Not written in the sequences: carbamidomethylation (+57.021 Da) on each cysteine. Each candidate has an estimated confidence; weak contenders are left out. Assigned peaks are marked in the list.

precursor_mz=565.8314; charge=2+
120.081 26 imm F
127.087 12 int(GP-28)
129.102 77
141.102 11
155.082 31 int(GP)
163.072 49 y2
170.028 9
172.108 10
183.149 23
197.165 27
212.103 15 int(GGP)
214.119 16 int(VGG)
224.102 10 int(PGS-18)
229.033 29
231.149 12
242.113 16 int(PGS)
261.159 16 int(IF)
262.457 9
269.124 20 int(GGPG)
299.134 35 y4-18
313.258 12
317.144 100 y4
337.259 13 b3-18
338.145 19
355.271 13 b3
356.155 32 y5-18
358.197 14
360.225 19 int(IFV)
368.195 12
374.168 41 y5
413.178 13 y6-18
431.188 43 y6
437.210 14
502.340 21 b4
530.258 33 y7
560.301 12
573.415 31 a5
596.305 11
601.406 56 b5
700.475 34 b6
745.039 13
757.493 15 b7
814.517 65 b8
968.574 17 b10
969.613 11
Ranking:
- KIIFVVGGPGSG (prob. 99%)
Mods: none
Molecular formula: C53H87N13O14
Precursor error: -1.1 ppm
Matched intensity: 71%
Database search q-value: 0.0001
From protein: Adenylate kinase isoenzyme 1 (AK1, P00568)
Residues: 9-20
Species: Homo sapiens
Observed mass: 1129.648 Da
Stretches of unproven order: K1-I3, P9-G10, S11-G12

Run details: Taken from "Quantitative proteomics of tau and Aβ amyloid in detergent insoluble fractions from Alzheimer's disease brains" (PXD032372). Sample origin: Homo sapiens. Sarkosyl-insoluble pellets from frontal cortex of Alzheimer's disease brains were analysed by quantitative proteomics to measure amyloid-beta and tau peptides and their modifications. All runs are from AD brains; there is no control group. Experimental condition: material: frontal cortex; clinical group: Alzheimer's disease. Protease for the digest: Lys-N. Tandem mass spectra were obtained on Orbitrap Eclipse by means of HCD fragmentation.